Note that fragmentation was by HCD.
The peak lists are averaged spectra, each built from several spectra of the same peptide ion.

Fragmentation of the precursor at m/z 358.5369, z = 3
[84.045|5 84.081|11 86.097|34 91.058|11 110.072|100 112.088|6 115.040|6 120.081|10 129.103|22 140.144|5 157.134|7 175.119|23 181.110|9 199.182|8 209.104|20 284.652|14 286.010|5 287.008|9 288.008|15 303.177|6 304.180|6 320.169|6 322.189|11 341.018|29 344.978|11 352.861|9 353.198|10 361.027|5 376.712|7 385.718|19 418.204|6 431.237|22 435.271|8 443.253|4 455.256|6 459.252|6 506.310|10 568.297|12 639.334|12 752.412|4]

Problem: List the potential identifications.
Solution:
  HALLAHQQR (99%)

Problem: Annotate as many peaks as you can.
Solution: y1 175.119 | y2 303.177 | y3 431.237 | y4 568.297 | y4++ 284.652 | y5 639.334 | y5++ 320.169 | y6 752.412 | y6++ 376.712 | b2 209.104 | b3 322.189 | b4 435.271 | b5 506.310 | b3-H2O 304.180 | a2 181.110 | p-NH3+++ 352.861 | Imm-Q-NH3 84.045 | Imm-L/I 86.097 | Imm-H 110.072 | Imm-R-NH3 112.088 | p-NH3+++ M+1 353.198

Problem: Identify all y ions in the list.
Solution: y1, y2, y3, y4, y5 and y6.

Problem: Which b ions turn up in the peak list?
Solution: b2, b3, b4 and b5.

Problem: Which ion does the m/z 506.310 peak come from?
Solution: Peak m/z 506.310 -> b5: the first 5 residues (HALLA), charge 1+.

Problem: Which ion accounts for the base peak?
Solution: The peak at m/z 110.072 is assigned to Imm-H, which represents the immonium ion of histidine.